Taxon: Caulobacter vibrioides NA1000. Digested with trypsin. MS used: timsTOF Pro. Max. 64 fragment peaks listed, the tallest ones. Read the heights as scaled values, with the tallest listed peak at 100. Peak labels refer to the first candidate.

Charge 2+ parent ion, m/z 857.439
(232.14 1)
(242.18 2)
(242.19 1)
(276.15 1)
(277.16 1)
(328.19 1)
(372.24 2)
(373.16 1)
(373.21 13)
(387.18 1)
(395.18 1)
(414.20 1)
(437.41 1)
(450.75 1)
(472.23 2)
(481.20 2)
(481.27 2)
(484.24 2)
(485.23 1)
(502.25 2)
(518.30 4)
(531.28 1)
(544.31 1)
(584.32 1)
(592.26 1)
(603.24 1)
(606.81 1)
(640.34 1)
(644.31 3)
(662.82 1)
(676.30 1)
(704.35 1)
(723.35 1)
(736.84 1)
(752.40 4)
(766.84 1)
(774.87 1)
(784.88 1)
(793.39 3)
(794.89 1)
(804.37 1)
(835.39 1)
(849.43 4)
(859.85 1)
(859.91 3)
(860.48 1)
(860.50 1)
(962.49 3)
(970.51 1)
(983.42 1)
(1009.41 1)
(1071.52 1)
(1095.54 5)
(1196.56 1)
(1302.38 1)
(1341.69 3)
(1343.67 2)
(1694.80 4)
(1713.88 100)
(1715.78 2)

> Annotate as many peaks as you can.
[(373.21, "y3 +PEK"), (502.25, "y4 +E"), (752.40, "y6 +LH"), (1095.54, "y9 +LDD"), (1343.67, "y11 +FT"), (736.84, "y12²⁺ +E"), (793.39, "y13²⁺ +I"), (242.19, "b2 +KI"), (518.30, "b4 +EF"), (962.49, "b8"), (606.81, "b10²⁺ +LH"), (1341.69, "b11 +E"), (484.24, "y4-H2O"), (485.23, "y4-NH3"), (784.88, "y13-NH3²⁺"), (662.82, "b11-NH3²⁺"), (1713.88, "precursor")]

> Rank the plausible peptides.
KIEFTLDDLHEPEK
Match confidence: 99%

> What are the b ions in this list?
b2, b4, b8, b10 and b11.

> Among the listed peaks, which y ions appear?
y3, y4, y6, y9, y11, y12 and y13.

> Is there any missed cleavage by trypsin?
1; cleavage was missed after K1.

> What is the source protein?
site-specific DNA-methyltransferase (adenine-specific) (CCNA_00869, A0A0H3C6H9), residues 123 to 136.